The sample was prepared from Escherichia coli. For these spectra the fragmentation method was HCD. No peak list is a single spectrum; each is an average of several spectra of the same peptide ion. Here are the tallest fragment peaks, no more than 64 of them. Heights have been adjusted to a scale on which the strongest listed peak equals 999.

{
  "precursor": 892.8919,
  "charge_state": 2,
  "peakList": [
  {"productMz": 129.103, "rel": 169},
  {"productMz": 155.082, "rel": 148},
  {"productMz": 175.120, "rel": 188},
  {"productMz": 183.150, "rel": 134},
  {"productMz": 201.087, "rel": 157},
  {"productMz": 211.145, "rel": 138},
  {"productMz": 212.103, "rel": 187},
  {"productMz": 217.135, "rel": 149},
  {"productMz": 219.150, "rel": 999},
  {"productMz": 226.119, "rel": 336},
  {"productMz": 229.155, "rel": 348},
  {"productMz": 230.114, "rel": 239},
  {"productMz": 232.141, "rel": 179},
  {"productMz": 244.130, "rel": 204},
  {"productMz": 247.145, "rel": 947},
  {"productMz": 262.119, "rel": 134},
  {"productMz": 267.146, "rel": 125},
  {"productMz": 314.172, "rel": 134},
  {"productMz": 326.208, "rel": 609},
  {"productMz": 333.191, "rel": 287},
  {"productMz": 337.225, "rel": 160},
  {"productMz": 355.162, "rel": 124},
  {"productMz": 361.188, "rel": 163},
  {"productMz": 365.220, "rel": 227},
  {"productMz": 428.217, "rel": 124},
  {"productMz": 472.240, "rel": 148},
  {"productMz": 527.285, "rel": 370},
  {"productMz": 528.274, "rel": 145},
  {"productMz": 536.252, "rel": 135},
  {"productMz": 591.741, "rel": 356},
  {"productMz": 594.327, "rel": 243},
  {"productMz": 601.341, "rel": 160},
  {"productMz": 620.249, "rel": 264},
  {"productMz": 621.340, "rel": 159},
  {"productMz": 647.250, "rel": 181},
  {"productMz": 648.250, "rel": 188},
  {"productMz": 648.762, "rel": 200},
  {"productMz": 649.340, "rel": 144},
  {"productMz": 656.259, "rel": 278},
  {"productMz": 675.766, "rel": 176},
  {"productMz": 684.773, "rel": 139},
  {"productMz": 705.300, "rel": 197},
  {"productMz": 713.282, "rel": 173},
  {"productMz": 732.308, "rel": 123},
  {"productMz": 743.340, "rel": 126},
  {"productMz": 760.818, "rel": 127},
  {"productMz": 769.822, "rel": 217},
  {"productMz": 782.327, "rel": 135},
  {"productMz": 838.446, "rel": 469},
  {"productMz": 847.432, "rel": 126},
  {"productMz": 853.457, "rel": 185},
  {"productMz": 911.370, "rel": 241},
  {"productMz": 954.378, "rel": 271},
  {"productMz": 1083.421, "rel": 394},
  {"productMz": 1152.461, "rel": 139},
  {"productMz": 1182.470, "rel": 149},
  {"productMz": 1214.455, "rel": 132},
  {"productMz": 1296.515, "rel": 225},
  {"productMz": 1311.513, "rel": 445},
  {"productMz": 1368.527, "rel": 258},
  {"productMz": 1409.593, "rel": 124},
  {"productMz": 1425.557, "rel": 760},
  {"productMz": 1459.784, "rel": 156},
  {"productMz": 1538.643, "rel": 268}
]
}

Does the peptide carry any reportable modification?
Yes: glutathionylation on C10.

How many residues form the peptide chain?
15 residues.

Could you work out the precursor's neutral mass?
1783.769 Da; that is (m/z − 1.00728) times 2.

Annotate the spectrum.
175.12 = y1 +R | 232.14 = y2 +G | 333.19 = y3 +T | 911.37 = y6 +C[+305.0682]GL | 1083.42 = y8 +GD | 1214.46 = y9 +M | 1311.51 = y10 +P | 656.26 = y10++ | 1368.53 = y11 +G | 684.77 = y11++ | 1425.56 = y12 +G | 713.28 = y12++ | 1538.64 = y13 +I | 769.82 = y13++ | 247.15 = b2 +FV | 647.25 = y10-H2O++ | 675.77 = y11-H2O++ | 760.82 = y13-H2O++ | 219.15 = a2 | 155.08 = internal GP | 212.10 = internal GGP

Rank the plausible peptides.
FVIGGPMGDC[+305.0682]GLTGR
Estimated probability: 99%

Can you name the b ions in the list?
b2.